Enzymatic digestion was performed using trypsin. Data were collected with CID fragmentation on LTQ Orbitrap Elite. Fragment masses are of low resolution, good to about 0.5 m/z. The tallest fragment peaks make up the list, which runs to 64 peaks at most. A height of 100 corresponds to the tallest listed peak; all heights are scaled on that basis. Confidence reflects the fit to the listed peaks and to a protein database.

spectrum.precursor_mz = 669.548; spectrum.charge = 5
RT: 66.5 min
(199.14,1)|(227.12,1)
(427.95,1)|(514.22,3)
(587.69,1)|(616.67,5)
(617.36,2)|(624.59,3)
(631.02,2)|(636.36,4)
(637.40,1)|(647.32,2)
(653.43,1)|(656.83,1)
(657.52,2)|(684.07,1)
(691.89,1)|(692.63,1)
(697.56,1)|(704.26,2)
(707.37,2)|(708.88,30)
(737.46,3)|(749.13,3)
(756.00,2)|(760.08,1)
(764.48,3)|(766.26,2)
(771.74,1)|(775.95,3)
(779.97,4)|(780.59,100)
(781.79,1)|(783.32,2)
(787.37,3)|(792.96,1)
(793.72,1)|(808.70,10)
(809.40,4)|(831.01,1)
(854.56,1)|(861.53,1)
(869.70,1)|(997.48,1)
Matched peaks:
514.22 b5+
616.67 y16+++
636.36 y5+
637.40 y5+ M+1
707.37 y6+
749.13 b13++
Peptide: LLGDDPKEEEKLESHLQNLSTLM(+15.99)APTYKK
P(correct): 90%
Modifications: oxidation on M23
Theoretical neutral mass: 3342.7017 Da
Explained intensity: 8%
Backbone bonds with an ion: 4 of 28
Protein: Methylcytosine dioxygenase TET2 (TET2, Q6N021)